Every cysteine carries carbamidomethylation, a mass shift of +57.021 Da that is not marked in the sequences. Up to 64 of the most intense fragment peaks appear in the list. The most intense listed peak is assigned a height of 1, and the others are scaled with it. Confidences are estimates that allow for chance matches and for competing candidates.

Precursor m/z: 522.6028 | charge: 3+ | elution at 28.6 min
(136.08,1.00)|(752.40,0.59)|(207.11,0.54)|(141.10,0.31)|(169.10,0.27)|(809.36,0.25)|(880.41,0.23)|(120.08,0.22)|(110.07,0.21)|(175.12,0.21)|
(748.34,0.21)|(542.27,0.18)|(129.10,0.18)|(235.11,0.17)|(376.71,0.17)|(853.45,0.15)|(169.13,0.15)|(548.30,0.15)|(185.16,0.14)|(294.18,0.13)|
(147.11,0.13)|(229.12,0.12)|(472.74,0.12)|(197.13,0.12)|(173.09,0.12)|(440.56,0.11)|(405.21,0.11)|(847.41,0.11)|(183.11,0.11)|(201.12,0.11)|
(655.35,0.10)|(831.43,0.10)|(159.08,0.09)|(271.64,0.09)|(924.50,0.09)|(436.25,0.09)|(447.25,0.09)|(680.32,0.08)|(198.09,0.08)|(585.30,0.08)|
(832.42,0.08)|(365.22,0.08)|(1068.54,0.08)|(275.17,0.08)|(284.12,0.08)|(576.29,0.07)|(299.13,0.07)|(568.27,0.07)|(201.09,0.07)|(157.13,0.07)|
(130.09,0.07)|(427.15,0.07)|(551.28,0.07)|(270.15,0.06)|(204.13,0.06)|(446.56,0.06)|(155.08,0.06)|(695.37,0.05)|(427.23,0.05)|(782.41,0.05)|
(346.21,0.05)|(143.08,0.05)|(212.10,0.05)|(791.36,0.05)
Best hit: LDPATGSATPLHTER
Conf.: 0.99
Modified residues: none
Error: +1.3 ppm
Matched intensity: 29%
Protein's organism: Phaeocystis antarctica
Observed mass: 1564.787 Da
Labelled peaks: 110.07 H immonium, 175.12 y1, 201.12 a2, 229.12 b2, 270.15 int. PAT, 271.64 y4 2+, 284.12 int. DPA, 376.71 y6 2+, 405.21 y3, 427.23 y7 2+, 446.56 y13 3+, 542.27 y4, 576.29 y11-H2O 2+, 585.30 y11 2+, 655.35 y5, 752.40 y6, 853.45 y7, 924.50 y8, 1068.54 y10
Probable co-eluting peptide: YAEEDAAFK, charge 2, m/z 522.24; its peaks: 147.11 y1, 235.11 b2, 294.18 y2, 365.22 y3, 436.25 y4, 680.32 y6, 809.36 y7, 880.41 y8

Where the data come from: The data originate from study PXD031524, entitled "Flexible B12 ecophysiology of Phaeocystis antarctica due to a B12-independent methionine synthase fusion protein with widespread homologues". The sample was prepared from Phaeocystis antarctica. The digestion used trypsin. Spectra from Q Exactive.